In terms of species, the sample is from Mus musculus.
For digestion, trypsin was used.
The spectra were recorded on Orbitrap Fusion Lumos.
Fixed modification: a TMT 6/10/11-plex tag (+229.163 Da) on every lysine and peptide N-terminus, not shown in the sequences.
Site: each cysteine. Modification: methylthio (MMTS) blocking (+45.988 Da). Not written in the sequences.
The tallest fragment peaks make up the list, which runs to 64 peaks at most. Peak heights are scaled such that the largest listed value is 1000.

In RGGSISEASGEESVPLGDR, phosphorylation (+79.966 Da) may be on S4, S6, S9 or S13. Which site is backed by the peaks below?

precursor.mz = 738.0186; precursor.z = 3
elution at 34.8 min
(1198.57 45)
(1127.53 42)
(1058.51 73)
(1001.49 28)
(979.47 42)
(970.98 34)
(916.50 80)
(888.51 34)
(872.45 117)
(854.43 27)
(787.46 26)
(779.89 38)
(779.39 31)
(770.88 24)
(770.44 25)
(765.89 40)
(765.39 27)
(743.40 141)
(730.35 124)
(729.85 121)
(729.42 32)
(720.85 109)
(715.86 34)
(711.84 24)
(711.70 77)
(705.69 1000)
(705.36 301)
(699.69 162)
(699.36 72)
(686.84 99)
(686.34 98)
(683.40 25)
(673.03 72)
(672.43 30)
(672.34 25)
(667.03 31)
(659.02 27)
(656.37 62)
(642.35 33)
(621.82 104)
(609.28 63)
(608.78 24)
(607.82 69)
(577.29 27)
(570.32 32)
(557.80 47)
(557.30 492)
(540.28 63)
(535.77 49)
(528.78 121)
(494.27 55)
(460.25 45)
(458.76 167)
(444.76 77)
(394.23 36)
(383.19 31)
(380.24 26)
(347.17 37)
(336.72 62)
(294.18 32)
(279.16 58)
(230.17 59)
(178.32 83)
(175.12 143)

S9 carries the modification: RGGSISEAS(+79.97)GEESVPLGDR. Putting the modification on S9 matches b7++ at 458.76, b8++ at 494.27 and b7 at 916.50; putting it on S6 does not. Looking at y7 at 743.40, y8 at 872.45 and y10 at 1058.51, the match is with S9, not with S13. When tested against b7++ at 458.76, b8++ at 494.27 and b7 at 916.50, the placement at S9 holds and the placement at S4 does not.

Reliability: 99%
Fragment annotation: 175.12: y1 | 230.17: intact tag | 279.16: y5++ | 294.18: b4++ | 347.17: y3 | 383.19: internal-PLGD | 394.23: b6++ | 458.76: b7++ | 460.25: y4 | 494.27: b8++ | 528.78: b9-H3PO4++ | 540.28: y5-NH3 | 557.30: y5 | 570.32: b4-NH3 | 621.82: b11-H3PO4++ | 656.37: y6 | 683.40: b5-NH3 | 686.34: b12-H3PO4++ | 686.84: b12-H3PO4++ 13C | 705.36: precursor-H3PO4+++ | 729.85: b13-H3PO4++ | 730.35: b13-H3PO4++ 13C | 743.40: y7 | 770.44: b6-NH3 | 779.39: b14-H3PO4++ | 779.89: b14-H3PO4++ 13C | 787.46: b6 | 854.43: y8-H2O | 872.45: y8 | 888.51: a7 | 916.50: b7 | 1001.49: y9 | 1058.51: y10 | 1127.53: y11-H3PO4 | 1198.57: y12-H3PO4